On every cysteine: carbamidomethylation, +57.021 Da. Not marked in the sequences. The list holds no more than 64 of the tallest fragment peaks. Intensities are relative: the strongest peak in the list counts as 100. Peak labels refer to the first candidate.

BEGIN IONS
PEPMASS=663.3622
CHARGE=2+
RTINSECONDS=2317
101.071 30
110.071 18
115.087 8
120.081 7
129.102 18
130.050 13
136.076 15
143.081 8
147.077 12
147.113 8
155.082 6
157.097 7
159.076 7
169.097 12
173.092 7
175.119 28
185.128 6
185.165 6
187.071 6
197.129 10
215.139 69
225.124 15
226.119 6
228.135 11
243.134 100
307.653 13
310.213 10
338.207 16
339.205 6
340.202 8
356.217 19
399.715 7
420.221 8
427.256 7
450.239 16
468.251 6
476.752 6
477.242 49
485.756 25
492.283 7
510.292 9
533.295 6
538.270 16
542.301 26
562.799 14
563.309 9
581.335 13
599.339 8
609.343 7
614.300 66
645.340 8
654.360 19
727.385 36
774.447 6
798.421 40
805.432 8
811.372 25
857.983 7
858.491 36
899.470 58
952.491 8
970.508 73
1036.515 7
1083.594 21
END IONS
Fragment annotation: 175.119 [y1 +R], 420.221 [y4 +ASS], 477.242 [y5 +G], 614.300 [y6 +H], 307.653 [y6^2+], 727.385 [y7 +L], 798.421 [y8 +A], 399.715 [y8^2+], 899.470 [y9 +T], 450.239 [y9^2+], 970.508 [y10 +A], 485.756 [y10^2+], 1083.594 [y11 +I], 542.301 [y11^2+], 243.134 [b2 +EL], 356.217 [b3 +I], 427.256 [b4 +A], 599.339 [b6 +TA], 952.491 [y10-H2O], 476.752 [y10-H2O^2+], 533.295 [y11-H2O^2+], 225.124 [b2-H2O], 338.207 [b3-H2O], 510.292 [b5-H2O], 581.335 [b6-H2O], 215.139 [a2], 654.360 [prec-H2O^2+], 155.082 [int AT-H2O], 159.076 [int AS], 173.092 [int AT], 185.128 [int IA], 110.071 [imm(H)]
Assignment: ELIATALHGASSR
ID confidence: 0.99
Other contenders: none
Modified residues: none | Elemental formula: C56H96N18O19 | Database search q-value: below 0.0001 | Species: Myxococcus xanthus | Order not shown by the fragments: E1-L2, A10-S12

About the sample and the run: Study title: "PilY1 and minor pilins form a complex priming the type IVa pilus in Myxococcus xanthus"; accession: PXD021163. Taxonomy: Myxococcus xanthus DK 1622. Experimental condition: strain: DK1622 derivative. The digest was prepared with trypsin. MS used: Q Exactive.